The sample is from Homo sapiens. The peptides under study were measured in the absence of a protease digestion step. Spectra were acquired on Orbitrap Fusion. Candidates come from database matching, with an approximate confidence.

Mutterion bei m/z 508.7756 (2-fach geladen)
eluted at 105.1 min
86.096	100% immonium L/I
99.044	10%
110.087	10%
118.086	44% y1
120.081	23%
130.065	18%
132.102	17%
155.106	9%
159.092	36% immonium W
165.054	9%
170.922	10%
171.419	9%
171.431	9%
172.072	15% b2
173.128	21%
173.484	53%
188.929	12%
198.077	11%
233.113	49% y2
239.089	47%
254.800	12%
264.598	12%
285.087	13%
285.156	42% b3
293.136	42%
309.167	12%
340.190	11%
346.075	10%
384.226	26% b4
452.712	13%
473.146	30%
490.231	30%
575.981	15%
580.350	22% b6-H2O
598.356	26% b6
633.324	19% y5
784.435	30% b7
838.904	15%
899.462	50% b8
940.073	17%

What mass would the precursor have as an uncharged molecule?
From (m/z − 1.00728) × 2 we get 1015.537 Da.

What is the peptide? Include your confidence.
NGIVTLWDV, 0.99

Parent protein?
Protein NEDD1 (NEDD1, Q8NHV4), residues 184 to 192.